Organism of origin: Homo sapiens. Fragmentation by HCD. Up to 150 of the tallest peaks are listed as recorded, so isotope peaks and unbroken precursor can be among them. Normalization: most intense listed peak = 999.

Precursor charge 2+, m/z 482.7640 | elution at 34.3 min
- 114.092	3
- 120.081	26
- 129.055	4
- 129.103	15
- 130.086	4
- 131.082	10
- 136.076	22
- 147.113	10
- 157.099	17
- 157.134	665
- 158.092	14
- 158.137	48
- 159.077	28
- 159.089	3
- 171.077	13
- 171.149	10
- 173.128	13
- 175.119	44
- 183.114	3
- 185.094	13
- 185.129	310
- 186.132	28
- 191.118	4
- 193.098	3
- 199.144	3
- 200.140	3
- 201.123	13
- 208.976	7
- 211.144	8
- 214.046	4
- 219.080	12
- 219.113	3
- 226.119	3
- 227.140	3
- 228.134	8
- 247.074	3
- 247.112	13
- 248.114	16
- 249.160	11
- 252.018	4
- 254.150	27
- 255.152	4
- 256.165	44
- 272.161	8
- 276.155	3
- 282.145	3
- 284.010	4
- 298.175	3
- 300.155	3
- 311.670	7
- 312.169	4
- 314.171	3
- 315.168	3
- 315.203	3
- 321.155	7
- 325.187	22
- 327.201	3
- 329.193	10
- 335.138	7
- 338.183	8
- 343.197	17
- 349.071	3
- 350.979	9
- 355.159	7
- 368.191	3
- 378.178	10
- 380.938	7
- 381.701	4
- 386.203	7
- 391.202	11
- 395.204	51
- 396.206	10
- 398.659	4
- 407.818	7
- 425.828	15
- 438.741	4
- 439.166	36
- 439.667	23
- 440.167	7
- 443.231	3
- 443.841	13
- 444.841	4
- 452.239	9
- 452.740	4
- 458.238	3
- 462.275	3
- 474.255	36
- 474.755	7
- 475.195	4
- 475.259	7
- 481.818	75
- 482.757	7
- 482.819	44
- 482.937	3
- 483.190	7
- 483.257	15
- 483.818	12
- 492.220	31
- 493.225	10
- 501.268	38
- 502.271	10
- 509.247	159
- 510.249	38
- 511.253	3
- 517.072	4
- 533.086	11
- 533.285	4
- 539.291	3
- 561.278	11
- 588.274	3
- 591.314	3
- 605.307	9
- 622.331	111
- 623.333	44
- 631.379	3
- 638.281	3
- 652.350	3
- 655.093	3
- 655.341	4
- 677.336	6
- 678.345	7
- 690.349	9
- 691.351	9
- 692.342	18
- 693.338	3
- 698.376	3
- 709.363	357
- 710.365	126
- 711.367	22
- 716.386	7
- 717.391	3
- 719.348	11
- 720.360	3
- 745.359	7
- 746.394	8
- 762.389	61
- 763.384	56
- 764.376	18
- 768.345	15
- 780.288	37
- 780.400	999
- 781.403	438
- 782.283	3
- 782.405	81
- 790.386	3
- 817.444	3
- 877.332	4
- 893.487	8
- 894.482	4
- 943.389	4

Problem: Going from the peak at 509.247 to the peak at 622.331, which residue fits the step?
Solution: They sit 113.084 apart, and that matches leucine or isoleucine (L/I) (residue mass 113.084).

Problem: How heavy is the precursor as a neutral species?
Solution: Result 963.513 Da; calc: (m/z − 1.00728) × 2.

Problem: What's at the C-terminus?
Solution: R, that is, arginine.

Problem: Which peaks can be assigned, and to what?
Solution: 131.082 is internal AS-CO | 136.076 is immonium Y | 157.134 is a2 | 158.092 is y1-NH3 | 158.137 is a2 M+1 | 159.077 is internal AS | 173.128 is internal SL-CO | 175.119 is y1 | 183.114 is internal SL-H2O | 185.129 is b2 | 186.132 is b2 M+1 | 200.140 is internal LN-CO | 201.123 is internal SL | 228.134 is internal LN | 254.150 is internal IAS-H2O | 255.152 is internal IAS-H2O M+1 | 256.165 is b3 | 272.161 is internal IAS | 311.670 is y5 2+ | 312.169 is y5 2+ M+1 | 315.168 is internal SLN | 315.203 is a4 | 321.155 is y2-NH3 | 325.187 is b4-H2O | 335.138 is internal NGY | 338.183 is y2 | 343.197 is b4 | 378.178 is y3-NH3 | 381.701 is y7-H2O 2+ | 386.203 is internal ASLN | 395.204 is y3 | 396.206 is y3 M+1 | 474.255 is prec-NH3 2+ | 474.755 is prec-NH3 2+ M+1 | 475.259 is prec-NH3 2+ M+2 | 492.220 is y4-NH3 | 493.225 is y4-NH3 M+1 | 509.247 is y4 | 510.249 is y4 M+1 | 511.253 is y4 M+2 | 605.307 is y5-NH3 | 622.331 is y5 | 623.333 is y5 M+1 | 691.351 is y6-H2O | 692.342 is y6-NH3 | 709.363 is y6 | 710.365 is y6 M+1 | 711.367 is y6 M+2 | 762.389 is y7-H2O | 780.400 is y7 | 781.403 is y7 M+1 | 782.405 is y7 M+2 | 893.487 is y8

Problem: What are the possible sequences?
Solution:
* AIASLNGYR: 99%

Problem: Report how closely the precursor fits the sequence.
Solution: The calculated m/z is 482.7642, so the error is -0.3 ppm.

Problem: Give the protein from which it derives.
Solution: ELAV-like protein 4 (ELAVL4, P26378), residues 359 to 367; it is shared, with other genes numbering 3.

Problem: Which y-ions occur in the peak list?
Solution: y1, y2, y3, y4, y5, y6, y7 and y8.

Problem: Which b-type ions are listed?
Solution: b2, b3 and b4.